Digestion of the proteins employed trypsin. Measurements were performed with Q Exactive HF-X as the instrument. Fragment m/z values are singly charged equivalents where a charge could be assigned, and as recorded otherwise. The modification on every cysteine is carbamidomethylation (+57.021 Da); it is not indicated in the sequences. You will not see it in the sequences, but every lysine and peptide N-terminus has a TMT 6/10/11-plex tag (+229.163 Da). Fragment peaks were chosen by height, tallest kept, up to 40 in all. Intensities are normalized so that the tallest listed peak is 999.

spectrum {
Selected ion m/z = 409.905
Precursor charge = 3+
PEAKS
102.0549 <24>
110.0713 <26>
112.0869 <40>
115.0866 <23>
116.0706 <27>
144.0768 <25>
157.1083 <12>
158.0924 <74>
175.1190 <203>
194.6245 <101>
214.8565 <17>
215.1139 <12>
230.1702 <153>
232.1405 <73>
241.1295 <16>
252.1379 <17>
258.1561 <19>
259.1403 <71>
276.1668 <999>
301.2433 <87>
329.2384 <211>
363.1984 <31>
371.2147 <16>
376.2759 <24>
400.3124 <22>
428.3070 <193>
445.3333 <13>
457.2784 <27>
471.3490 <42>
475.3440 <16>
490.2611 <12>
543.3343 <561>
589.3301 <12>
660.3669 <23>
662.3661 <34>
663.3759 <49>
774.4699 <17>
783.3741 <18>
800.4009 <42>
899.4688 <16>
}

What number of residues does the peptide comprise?
A total of 9 residues.

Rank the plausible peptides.
VVPAEDGRR (prob. 0.98)

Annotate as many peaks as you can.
{"329.2384": "b1+", "175.1190": "y1+", "428.3070": "b2+", "230.1702": "cleaved tag", "194.6245": "y3++", "301.2433": "a1+", "158.0924": "y1-NH3+", "800.4009": "y7+", "112.0869": "imm(R-NH3)", "102.0549": "imm(E)", "400.3124": "a2+", "783.3741": "y7-NH3+", "252.1379": "y4++", "371.2147": "y3-NH3+", "899.4688": "y8+", "157.1083": "y1-H2O+"}

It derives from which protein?
Ras-related protein Rab-3D (RAB3D, O95716), residues 144 to 152.

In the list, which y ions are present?
y1, y3, y4, y7 and y8.